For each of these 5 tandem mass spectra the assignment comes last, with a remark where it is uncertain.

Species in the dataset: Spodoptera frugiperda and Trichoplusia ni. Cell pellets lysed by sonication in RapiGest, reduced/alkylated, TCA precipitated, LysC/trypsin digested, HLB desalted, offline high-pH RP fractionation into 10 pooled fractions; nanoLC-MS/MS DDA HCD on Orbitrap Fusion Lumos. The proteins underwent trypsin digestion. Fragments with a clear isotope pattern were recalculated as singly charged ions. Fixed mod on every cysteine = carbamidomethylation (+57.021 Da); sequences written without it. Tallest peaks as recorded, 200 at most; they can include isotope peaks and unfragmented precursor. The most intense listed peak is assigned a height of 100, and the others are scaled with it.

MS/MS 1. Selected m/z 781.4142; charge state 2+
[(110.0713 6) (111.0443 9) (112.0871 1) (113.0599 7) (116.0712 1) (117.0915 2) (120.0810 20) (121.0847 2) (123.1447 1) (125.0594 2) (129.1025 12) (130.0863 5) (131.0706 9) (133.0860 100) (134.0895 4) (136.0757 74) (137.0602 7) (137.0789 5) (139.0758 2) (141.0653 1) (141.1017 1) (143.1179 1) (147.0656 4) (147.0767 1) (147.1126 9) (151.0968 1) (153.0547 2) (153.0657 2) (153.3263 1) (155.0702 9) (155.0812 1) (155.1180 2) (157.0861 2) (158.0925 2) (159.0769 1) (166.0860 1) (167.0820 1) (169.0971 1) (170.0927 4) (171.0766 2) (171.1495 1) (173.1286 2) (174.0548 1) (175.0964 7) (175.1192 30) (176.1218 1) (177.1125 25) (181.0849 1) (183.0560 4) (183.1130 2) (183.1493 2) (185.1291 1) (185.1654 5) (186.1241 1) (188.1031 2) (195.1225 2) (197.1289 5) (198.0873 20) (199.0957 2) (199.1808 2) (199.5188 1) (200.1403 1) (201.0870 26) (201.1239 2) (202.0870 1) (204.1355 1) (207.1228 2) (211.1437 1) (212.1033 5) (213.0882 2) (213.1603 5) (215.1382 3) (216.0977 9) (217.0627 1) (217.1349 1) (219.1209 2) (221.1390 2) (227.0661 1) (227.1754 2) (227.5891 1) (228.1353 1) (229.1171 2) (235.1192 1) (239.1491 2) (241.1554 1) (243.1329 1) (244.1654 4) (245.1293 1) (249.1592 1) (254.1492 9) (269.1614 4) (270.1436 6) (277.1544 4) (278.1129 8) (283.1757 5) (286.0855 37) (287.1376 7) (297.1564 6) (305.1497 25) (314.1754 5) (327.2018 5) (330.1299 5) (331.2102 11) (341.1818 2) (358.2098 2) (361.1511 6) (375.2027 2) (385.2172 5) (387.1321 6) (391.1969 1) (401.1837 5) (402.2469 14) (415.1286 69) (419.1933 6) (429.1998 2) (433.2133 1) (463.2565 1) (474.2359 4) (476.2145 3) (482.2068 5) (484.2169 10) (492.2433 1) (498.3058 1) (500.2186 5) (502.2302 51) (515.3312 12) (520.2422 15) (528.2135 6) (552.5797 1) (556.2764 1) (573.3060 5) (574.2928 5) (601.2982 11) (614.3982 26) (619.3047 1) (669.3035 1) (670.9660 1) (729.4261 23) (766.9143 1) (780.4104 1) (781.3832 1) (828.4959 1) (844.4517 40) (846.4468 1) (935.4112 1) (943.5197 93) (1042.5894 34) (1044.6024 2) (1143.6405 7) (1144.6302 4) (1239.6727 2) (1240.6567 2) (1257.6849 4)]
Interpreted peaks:
  943.5197 y9
  136.0757 imm Y
  502.2302 b4-H2O
  844.4517 y8
  1042.5894 y10
  175.1192 y1
  614.3982 y6
  305.1497 b2
  729.4261 y7
  198.0873 internal NT-H2O
  520.2422 b4
  402.2469 y4
  515.3312 y5
  601.2982 b5-H2O
  331.2102 y3
  216.0977 internal NT
  278.1129 internal YN
  287.1376 b2-H2O
  1143.6405 y11
  419.1933 b3
  401.1837 b3-H2O
  185.1654 internal VI-CO
  330.1299 internal VDD
  385.2172 y4-NH3
  137.0789 imm Y isotope
  213.1603 internal VI
  1257.6849 y12
  277.1544 a2
  173.1286 internal TV-CO
  1240.6567 y12-NH3
  429.1998 internal VVDD
  158.0925 y1-NH3
  201.1239 internal TV
  1239.6727 y12-H2O
  188.1031 internal NT-CO
  183.1130 internal TV-H2O
  112.0871 imm R-NH3
  463.2565 y9-H2O++
  391.1969 a3
  619.3047 b5
  492.2433 a4
  185.1291 internal IA
  498.3058 y5-NH3
  228.1353 internal AGV
  176.1218 y1 isotope
Likeliest peptide: [Formyl]-LYNTVVDDVIAGVR (80%); or another sequence or form (20%)
Neutral mass: 1560.814 Da

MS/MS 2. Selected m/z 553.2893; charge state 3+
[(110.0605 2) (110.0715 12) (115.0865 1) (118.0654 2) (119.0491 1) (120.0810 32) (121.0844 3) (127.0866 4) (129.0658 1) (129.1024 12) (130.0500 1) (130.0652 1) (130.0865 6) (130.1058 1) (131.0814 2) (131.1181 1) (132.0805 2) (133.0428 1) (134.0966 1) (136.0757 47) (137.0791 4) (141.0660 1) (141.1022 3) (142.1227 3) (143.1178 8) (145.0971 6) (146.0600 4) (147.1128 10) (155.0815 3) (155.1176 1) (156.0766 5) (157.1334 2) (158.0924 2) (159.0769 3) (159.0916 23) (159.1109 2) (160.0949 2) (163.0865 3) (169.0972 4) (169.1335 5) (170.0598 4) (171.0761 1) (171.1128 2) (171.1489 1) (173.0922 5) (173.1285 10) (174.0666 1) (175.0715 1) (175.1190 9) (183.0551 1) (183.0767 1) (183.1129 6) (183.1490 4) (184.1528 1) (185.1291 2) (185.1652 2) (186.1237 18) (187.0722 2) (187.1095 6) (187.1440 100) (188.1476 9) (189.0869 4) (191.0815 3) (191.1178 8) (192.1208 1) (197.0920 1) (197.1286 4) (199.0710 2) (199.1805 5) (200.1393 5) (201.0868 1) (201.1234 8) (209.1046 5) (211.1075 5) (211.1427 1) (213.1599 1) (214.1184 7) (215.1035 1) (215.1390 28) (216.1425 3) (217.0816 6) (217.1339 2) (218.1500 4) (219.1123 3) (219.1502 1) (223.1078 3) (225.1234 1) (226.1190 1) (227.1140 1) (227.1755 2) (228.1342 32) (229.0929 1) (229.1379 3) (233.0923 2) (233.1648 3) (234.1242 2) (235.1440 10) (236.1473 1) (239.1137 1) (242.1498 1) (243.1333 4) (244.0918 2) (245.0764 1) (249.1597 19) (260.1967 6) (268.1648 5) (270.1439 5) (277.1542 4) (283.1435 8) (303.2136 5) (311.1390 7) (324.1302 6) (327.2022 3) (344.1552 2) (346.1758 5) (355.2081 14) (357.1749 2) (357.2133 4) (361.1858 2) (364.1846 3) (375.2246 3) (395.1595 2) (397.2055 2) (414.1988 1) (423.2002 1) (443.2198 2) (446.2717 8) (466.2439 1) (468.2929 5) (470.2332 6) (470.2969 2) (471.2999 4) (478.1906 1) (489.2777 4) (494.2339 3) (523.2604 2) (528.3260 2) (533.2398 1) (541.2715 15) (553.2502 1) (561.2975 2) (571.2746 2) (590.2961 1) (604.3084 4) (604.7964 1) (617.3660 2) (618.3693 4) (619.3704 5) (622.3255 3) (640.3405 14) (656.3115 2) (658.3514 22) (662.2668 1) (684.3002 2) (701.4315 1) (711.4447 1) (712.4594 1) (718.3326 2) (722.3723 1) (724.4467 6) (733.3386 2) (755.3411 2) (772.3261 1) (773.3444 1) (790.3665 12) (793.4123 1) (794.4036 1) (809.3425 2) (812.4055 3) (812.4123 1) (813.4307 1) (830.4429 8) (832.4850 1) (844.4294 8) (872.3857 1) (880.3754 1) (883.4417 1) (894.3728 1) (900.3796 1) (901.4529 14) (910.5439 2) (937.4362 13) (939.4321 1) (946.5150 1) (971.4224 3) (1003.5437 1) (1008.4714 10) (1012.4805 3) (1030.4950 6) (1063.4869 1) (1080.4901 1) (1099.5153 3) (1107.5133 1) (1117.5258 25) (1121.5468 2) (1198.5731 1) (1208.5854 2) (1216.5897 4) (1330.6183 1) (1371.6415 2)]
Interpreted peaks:
  187.1440 a2
  215.1390 b2
  1117.5258 y10
  159.0916 imm W
  541.2715 y5
  355.2081 y3
  901.4529 y8
  640.3405 y6
  110.0715 imm H
  129.1024 y1-H2O
  147.1128 y1
  188.1476 a2 isotope
  201.1234 y2-NH3
  1030.4950 y9
  470.2332 y4
  324.1302 internal ADH
  130.0865 y1-NH3
  200.1393 y2-H2O
  218.1500 y2
  1216.5897 y11
  197.1286 b2-H2O
  327.2022 internal LNV
  1012.4805 y9-H2O
  622.3255 y6-H2O
  1099.5153 y10-H2O
  216.1425 b2 isotope
  812.4055 y7-H2O
  361.1858 internal AW[Trp->Kynurenin]V
  160.0949 imm W isotope
  523.2604 y5-H2O
  423.2002 internal VADH
  478.1906 internal SEAW[Trp->Kynurenin]
  883.4417 y8-H2O
  1198.5731 y11-H2O
Likeliest peptide: TLLNVSEAW[Trp->Kynurenin]VADHAK (90%)
Backbone bonds with an ion: 11 of 14; Neutral mass: 1656.846 Da; Order not fixed by the main ion series: T1-L2, L3-N4, A8-W9

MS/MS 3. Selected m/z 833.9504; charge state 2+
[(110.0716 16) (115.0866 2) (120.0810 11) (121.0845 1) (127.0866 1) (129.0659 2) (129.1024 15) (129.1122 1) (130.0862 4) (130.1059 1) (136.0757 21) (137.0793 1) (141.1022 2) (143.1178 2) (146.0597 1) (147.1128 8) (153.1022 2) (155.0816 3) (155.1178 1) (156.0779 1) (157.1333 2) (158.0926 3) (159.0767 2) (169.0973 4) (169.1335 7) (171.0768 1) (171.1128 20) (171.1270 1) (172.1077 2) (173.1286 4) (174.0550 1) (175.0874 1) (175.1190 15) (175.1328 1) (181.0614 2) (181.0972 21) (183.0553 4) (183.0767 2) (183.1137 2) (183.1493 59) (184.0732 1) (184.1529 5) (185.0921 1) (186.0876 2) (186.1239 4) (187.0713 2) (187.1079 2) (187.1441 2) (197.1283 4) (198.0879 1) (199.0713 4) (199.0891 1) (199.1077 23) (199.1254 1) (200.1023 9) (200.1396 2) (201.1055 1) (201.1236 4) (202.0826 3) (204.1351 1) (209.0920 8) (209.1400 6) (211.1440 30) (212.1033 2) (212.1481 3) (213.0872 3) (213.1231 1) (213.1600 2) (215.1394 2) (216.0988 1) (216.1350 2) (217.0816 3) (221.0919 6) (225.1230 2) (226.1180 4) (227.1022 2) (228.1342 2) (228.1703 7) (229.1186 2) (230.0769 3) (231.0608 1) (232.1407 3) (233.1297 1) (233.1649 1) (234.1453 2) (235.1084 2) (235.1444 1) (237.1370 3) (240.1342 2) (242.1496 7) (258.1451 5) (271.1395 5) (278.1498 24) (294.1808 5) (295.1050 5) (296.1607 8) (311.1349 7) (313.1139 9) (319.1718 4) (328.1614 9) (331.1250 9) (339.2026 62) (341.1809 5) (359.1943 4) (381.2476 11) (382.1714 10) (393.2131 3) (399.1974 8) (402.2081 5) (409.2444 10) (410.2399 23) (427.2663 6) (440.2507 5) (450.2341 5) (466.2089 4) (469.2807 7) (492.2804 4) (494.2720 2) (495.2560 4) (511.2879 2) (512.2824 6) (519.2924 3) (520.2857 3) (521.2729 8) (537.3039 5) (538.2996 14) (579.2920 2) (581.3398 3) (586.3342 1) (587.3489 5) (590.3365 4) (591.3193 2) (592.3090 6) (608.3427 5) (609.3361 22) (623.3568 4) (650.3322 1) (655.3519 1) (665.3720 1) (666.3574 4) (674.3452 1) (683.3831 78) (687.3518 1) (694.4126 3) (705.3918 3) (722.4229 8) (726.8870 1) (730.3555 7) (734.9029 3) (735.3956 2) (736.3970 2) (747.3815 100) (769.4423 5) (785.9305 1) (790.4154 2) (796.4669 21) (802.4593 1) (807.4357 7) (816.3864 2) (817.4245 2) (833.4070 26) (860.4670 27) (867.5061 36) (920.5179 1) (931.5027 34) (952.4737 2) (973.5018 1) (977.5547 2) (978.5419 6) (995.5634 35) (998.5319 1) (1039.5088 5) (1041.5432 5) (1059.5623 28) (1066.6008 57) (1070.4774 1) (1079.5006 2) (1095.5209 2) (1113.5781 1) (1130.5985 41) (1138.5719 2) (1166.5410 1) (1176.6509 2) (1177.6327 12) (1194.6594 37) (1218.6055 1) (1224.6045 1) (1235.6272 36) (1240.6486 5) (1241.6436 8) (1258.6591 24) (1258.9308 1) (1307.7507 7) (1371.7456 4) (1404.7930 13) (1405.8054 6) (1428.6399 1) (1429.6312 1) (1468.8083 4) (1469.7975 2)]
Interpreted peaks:
  747.3815 y7
  683.3831 y7-CH4SO
  339.2026 internal PIQ
  1066.6008 y11-CH4SO
  1130.5985 y11
  1194.6594 y12-CH4SO
  867.5061 y9-CH4SO
  995.5634 y10-CH4SO
  931.5027 y9
  1059.5623 y10
  860.4670 y8
  278.1498 b3-H2O
  1258.6591 y12
  410.2399 internal PIQA
  199.1077 b2
  609.3361 internal PIQAQA
  181.0972 b2-H2O
  796.4669 y8-CH4SO
  171.1128 a2
  175.1190 y1
  538.2996 internal PIQAQ
  1404.7930 y14-CH4SO
  381.2476 a4
  409.2444 b4
  328.1614 internal QAQ
  399.1974 internal QAQA
  296.1607 b3
  807.4357 b8
  730.3555 y7-NH3
  1307.7507 y13-CH4SO
  1405.8054 y14-CH4SO isotope
  1041.5432 y10-H2O
  608.3427 b6
  271.1395 internal AQA
  402.2081 y4-CH4SO
  440.2507 internal TPIQ
  1240.6486 y12-H2O
  537.3039 b5
  466.2089 y4
  319.1718 y3
  1371.7456 y13
  1468.8083 y14
  734.9029 y14++
  232.1407 y2
  158.0926 y1-NH3
  519.2924 b5-H2O
  591.3193 b6-NH3
  736.3970 b7
  579.2920 y5
  790.4154 b8-NH3
  650.3322 y6
  586.3342 y6-CH4SO
  129.1122 imm R
  1113.5781 y11-NH3
  920.5179 b9
Likeliest peptide: PTPIQAQAIPAIM[Oxidation]SGR (99%)
Backbone bonds with an ion: 14 of 15; Neutral mass: 1665.886 Da; Order not fixed by the main ion series: P1-T2

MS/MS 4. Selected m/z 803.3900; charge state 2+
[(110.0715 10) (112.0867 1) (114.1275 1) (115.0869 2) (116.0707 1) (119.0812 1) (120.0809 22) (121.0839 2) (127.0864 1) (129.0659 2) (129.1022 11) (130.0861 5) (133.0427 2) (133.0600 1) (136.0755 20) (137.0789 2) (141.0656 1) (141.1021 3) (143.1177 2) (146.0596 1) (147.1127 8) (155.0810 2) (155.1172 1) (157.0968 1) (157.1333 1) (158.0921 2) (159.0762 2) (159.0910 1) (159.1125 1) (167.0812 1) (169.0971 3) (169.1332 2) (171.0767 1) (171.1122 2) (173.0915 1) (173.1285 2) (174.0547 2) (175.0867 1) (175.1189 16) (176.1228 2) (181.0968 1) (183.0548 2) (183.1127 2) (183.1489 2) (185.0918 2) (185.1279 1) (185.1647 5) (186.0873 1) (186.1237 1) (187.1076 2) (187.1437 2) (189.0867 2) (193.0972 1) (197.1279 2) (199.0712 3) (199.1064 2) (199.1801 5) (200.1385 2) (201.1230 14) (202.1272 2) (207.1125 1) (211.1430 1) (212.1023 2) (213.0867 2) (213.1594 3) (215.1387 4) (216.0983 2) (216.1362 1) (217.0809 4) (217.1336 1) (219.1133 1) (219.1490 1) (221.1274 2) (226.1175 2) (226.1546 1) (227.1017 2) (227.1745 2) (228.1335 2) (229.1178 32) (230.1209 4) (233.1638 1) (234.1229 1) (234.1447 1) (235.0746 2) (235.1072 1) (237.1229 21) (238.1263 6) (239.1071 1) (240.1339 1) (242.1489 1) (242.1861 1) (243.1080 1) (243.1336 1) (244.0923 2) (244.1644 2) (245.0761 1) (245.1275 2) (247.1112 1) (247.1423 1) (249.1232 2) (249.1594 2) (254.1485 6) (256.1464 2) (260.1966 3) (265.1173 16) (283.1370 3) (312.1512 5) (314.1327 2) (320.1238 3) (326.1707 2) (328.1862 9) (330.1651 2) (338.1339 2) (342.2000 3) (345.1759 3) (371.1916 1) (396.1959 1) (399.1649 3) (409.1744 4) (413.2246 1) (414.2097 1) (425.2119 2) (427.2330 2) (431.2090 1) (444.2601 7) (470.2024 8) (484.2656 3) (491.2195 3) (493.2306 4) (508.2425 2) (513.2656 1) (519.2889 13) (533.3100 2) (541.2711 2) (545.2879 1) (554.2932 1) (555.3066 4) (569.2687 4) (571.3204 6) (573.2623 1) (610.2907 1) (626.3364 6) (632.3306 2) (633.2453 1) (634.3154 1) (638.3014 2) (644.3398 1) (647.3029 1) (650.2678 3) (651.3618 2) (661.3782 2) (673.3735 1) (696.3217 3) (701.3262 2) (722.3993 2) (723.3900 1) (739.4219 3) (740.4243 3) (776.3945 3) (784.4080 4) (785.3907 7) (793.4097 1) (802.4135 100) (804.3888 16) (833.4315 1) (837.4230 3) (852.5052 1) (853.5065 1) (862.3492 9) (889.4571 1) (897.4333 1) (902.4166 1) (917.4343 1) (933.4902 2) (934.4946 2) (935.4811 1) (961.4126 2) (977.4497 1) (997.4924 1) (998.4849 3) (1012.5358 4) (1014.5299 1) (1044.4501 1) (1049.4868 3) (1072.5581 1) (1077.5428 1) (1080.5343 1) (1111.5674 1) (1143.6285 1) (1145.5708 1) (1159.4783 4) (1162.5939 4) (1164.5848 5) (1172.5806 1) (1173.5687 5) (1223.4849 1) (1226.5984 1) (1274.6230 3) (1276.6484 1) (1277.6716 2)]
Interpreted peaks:
  175.1189 y1
  110.0715 imm H
  626.3364 y6
  312.1512 b3-H2O
  217.0809 b2
  555.3066 y5
  1012.5358 y9
  740.4243 y7 isotope
  484.2656 y4
  199.0712 b2-H2O
  739.4219 y7
  330.1651 b3
  722.3993 y7-NH3
  189.0867 a2
  133.0427 imm C(cam)
  158.0921 y1-NH3
  176.1228 y1 isotope
  413.2246 y3
  853.5065 y8 isotope
  431.2090 b4
  112.0867 imm R-NH3
  396.1959 y3-NH3
  977.4497 b8
  852.5052 y8
  1172.5806 y10
Likeliest peptide: DTLTCCLLAAATHR at M+3 (80%); or another sequence or form (20%)
Neutral mass: 1604.765 Da (M+3 peak)

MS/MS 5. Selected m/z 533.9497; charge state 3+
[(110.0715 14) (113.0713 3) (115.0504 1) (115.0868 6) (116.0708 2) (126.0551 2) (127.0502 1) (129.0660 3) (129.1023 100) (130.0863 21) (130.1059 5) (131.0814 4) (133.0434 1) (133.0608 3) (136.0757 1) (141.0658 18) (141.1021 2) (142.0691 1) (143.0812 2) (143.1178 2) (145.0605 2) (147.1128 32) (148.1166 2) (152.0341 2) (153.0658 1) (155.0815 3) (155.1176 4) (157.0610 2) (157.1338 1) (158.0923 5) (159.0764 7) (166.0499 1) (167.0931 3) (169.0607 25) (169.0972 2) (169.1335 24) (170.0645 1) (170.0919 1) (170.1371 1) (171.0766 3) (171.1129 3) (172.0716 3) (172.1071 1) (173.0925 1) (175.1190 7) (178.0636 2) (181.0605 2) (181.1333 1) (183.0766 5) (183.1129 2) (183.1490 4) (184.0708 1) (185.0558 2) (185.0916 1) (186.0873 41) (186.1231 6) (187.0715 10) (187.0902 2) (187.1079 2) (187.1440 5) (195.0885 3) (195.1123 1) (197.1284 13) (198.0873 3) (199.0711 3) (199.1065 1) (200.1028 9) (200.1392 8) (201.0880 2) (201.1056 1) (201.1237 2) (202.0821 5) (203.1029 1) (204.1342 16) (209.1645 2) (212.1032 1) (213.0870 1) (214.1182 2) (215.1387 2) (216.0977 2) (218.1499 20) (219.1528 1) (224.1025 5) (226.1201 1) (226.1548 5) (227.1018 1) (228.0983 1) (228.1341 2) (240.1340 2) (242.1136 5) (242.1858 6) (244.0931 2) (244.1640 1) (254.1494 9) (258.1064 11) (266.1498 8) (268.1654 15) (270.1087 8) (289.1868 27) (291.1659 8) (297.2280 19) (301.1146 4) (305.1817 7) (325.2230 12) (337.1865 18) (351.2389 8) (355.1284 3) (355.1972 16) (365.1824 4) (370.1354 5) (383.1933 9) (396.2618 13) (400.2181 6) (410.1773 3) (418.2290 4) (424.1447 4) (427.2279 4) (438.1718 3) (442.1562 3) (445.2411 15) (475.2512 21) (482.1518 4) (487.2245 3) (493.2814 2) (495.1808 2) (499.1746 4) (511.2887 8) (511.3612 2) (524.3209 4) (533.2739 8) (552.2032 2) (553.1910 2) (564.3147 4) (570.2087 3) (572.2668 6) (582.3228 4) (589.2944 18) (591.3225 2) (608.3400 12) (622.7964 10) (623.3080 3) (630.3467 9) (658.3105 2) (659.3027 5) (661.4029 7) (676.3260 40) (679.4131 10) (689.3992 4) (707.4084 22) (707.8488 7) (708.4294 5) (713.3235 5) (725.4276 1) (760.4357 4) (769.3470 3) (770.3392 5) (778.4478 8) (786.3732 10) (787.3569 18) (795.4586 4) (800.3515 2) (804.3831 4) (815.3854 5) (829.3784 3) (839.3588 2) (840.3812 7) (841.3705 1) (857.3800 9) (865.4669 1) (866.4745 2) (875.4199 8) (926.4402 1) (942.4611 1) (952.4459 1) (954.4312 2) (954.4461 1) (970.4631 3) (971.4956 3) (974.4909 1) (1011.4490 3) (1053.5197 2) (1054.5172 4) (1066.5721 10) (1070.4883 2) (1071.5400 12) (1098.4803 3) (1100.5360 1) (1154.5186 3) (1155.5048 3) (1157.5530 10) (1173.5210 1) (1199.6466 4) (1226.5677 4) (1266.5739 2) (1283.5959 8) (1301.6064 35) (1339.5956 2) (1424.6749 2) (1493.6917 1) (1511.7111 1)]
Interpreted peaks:
  129.1023 y1-H2O
  676.3260 y7
  147.1128 y1
  289.1868 y3
  169.0607 b2-H2O
  707.4084 b7-H2O
  475.2512 y5
  130.0863 y1-NH3
  218.1499 y2
  787.3569 y8-NH3
  589.2944 y6
  268.1654 internal PVA
  396.2618 internal KPVA
  325.2230 internal KPV
  1071.5400 y11
  608.3400 b6-H2O
  258.1064 internal GEA
  187.0715 b2
  786.3732 y8-H2O
  383.1933 b4-H2O
  270.1087 b3-H2O
  778.4478 b8-H2O
  200.1392 y2-H2O
  511.2887 b5-H2O
  875.4199 y9
  159.0764 a2
  400.2181 y4-H2O
  572.2668 y6-NH3
  130.1059 y1-H2O isotope
  659.3027 y7-NH3
  1199.6466 y12
  301.1146 internal NGE
  804.3831 y8
  418.2290 y4
  1054.5172 y11-NH3
  591.3225 y12-H2O++
  658.3105 y7-H2O
  148.1166 y1 isotope
  201.1237 y2-NH3
  170.0645 b2-H2O isotope
  219.1528 y2 isotope
  974.4909 y10
Likeliest peptide: EGTLKPVAQSNGEAAK (99%)
Backbone bonds with an ion: 13 of 15; Neutral mass: 1598.827 Da; Order not fixed by the main ion series: E1-G2, T3-L4